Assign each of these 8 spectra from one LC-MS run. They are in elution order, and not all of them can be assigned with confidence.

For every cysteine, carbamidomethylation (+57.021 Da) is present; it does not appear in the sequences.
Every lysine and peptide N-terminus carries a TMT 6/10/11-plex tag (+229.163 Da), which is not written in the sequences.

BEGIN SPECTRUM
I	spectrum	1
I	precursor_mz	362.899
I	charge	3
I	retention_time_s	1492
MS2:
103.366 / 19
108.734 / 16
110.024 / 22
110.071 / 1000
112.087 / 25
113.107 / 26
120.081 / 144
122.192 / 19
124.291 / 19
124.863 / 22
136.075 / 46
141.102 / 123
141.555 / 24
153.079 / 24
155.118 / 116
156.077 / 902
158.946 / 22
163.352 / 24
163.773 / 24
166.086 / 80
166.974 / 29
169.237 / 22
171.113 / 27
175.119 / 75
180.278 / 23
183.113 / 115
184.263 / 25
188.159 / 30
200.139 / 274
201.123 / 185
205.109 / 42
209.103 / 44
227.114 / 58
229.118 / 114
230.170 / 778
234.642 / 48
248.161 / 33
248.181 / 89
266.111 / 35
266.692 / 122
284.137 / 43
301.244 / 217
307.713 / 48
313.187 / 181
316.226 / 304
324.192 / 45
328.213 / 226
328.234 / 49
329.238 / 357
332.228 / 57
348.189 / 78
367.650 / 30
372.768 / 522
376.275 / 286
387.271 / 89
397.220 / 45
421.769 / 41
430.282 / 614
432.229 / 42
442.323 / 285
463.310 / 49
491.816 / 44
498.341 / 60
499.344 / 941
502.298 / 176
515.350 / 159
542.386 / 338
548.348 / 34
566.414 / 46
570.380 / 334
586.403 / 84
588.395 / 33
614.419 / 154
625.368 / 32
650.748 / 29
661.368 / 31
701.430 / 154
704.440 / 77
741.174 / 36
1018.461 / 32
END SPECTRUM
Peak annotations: no ion series assigned
Rank 1: no peptide assigned

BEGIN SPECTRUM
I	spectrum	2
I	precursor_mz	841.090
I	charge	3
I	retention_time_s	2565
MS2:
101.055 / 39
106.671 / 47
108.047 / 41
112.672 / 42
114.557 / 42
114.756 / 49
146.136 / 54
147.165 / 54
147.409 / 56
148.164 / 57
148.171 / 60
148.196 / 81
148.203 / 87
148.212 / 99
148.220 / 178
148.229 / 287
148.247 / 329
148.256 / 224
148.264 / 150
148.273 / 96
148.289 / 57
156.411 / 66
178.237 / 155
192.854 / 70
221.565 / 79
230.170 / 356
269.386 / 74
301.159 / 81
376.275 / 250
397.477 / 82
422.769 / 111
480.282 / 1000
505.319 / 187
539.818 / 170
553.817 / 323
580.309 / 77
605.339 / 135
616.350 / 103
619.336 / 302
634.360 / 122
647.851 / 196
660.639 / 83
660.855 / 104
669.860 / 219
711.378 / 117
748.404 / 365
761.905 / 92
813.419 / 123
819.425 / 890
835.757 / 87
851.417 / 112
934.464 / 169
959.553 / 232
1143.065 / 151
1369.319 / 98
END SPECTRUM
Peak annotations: no ion series assigned
Rank 1: unidentified

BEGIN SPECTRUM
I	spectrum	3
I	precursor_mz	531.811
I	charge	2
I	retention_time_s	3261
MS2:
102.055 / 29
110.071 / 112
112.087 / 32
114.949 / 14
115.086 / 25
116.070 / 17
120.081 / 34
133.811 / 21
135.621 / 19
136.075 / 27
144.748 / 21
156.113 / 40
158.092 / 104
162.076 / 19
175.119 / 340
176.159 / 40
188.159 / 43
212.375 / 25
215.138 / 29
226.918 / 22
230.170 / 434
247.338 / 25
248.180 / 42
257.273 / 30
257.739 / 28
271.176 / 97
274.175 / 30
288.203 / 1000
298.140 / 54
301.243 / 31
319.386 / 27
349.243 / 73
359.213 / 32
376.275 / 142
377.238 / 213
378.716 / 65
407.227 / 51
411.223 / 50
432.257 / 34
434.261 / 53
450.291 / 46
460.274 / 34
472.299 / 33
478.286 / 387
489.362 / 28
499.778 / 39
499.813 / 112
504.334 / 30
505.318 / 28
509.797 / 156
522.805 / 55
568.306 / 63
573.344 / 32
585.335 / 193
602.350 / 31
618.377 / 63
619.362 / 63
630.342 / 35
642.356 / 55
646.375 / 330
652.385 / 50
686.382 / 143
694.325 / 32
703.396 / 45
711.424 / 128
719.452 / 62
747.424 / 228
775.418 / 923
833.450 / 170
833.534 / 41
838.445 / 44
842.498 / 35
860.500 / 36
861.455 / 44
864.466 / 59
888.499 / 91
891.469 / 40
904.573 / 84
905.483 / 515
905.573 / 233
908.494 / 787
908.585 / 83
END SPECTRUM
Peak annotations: no ion series assigned
Rank 1: unknown

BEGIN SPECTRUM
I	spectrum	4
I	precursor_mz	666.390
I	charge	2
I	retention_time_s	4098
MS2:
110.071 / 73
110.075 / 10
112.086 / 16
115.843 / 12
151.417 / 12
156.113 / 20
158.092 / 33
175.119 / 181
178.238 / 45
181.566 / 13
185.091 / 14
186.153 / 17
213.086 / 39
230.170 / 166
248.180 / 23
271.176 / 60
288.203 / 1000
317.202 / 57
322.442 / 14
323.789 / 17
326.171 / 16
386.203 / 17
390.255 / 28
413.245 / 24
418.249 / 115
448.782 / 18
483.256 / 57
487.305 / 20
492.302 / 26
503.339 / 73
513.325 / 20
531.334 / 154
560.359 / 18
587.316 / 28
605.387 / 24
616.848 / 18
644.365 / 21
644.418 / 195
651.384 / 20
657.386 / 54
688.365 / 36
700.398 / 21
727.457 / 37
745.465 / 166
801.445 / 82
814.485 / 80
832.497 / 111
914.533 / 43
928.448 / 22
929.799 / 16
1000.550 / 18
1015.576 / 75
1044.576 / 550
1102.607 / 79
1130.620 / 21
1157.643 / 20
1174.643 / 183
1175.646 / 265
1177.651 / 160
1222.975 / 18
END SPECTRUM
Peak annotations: 110.071 Imm-H | 112.086 Imm-R-NH3 | 158.092 y1-NH3 | 175.119 y1 | 230.170 intact tag | 271.176 y2-NH3 | 288.203 y2 | 317.202 b1 | 513.325 y4-H2O | 531.334 y4 | 644.418 y5 | 657.386 p-H2O++ | 688.365 b4 | 801.445 b5 | 1015.576 y8 | 1044.576 b7
Rank 1: SSHFLRSLR (confidence 0.30)

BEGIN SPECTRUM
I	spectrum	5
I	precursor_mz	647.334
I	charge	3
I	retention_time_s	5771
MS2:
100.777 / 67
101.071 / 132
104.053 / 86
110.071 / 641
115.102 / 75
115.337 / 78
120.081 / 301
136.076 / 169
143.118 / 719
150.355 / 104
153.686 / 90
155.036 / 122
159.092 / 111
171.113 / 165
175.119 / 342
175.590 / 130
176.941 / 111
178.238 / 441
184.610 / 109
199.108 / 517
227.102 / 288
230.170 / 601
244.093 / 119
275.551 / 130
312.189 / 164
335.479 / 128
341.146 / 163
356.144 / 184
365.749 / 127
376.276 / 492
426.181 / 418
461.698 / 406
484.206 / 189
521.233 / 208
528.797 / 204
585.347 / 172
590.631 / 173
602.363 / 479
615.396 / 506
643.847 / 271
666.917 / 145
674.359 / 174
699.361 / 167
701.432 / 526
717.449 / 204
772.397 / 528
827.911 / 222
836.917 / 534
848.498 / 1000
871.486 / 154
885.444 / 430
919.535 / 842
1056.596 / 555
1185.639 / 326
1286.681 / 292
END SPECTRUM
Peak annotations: no ion series assigned
Rank 1: not identified

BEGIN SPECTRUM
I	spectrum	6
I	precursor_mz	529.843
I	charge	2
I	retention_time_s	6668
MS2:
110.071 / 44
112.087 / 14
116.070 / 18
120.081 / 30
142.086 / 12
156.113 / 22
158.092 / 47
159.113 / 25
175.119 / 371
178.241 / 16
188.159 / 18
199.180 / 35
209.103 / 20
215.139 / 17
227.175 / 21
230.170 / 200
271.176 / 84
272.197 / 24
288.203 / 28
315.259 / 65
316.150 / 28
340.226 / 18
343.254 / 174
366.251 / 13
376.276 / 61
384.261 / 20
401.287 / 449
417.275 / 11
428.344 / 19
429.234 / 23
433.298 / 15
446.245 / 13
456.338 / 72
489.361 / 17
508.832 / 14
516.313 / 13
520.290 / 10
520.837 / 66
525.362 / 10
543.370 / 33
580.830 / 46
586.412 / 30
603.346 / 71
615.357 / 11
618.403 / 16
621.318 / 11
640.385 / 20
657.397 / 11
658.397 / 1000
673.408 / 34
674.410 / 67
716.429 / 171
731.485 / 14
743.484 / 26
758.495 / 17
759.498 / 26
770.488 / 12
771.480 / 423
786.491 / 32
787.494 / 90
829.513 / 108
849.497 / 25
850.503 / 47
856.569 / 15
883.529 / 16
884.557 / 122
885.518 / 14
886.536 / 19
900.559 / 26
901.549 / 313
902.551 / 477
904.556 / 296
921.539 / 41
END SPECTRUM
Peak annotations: 112.087 Imm-R-NH3 | 158.092 y1-NH3 | 175.119 y1 | 199.180 II-CO internal | 227.175 II internal | 230.170 intact tag | 271.176 y2-NH3 | 288.203 y2 | 315.259 a1 | 316.150 ISD internal | 343.254 b1 | 384.261 y3-NH3 | 401.287 y3 | 428.344 a2 | 429.234 ISDI internal | 456.338 b2 | 516.313 y4 | 520.837 p-H2O++ | 525.362 b3-H2O | 543.370 b3 | 603.346 y5 | 640.385 b4-H2O | 658.397 b4 | 716.429 y6 | 743.484 a5 | 771.480 b5 | 856.569 a6 | 884.557 b6
Rank 1: LISDIIR (confidence 0.90)
Molecular formula: C45[13C]4H88N11[15N]O13; Intensity explained: 62%

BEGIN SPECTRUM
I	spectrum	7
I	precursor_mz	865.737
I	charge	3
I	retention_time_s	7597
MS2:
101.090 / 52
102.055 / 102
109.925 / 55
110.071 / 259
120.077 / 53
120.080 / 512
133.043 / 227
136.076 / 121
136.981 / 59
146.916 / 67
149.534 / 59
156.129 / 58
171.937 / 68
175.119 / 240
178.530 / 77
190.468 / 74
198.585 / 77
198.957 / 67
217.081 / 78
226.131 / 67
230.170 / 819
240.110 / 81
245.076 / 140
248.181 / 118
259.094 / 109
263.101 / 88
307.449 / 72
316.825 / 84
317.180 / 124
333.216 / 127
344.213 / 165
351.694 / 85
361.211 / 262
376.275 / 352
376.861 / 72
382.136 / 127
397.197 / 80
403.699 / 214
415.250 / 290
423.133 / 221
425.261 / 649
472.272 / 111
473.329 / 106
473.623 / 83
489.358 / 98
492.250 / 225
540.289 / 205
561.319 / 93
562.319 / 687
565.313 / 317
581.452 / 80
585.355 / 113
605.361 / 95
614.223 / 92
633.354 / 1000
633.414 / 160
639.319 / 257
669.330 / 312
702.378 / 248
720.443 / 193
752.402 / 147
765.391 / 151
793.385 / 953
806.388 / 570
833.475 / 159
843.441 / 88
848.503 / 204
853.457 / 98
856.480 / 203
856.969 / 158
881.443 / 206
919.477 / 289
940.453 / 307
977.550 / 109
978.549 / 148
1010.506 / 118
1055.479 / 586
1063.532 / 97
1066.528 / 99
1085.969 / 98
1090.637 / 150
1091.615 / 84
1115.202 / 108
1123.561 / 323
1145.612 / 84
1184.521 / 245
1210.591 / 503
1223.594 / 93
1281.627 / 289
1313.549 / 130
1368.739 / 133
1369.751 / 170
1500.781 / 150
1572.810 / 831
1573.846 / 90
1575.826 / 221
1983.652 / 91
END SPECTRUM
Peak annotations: no ion series assigned
Rank 1: unassigned

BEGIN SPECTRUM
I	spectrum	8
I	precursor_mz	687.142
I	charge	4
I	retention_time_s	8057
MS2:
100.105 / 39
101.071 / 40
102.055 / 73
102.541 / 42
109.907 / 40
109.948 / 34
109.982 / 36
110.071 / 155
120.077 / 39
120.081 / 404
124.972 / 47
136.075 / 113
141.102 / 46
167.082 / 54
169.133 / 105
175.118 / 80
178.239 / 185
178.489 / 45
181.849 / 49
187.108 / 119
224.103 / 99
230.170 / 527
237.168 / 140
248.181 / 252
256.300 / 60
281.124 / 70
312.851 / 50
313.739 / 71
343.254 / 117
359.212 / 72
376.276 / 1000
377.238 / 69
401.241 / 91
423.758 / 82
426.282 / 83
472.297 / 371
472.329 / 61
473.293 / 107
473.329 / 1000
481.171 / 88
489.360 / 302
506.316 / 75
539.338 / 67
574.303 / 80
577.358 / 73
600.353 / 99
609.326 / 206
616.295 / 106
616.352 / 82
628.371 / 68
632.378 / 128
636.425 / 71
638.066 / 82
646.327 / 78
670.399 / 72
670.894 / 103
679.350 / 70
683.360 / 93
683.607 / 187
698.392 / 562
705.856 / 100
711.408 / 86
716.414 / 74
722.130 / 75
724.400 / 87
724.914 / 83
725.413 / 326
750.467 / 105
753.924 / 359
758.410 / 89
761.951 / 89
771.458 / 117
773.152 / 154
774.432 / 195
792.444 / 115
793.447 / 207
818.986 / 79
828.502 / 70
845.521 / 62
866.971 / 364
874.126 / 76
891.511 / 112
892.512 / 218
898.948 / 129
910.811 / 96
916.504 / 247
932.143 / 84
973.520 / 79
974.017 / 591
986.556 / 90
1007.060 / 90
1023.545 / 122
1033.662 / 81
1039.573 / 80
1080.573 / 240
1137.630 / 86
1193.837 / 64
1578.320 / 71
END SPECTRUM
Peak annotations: 102.055 Imm-E | 120.081 Imm-F | 230.170 intact tag | 237.168 y2++ | 376.276 y1 | 377.238 b1 | 473.329 y2 | 609.326 b3 | 632.378 b7++ | 725.413 b9++ | 753.924 b10++ | 793.447 b11-H2O++ | 866.971 b12++ | 916.504 b13++ | 974.017 b14++ | 1023.545 b15++ | 1080.573 b16++
Rank 1: FTMPSLKGEGPEVDVNLPK (confidence 0.98)
Molecular formula: C116[13C]12H208N25[15N]3O35S; Intensity explained: 42%; Protein match: AHNAK nucleoprotein (AHNAK, A0ABI8ARF9); Protein's organism: Felis catus

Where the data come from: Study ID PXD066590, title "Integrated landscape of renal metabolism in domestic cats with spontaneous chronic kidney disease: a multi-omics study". Taxon: Felis catus. Conditions of this sample: material: kidney medulla. Proteins were subjected to digestion with trypsin. Data acquired on Orbitrap Fusion Lumos.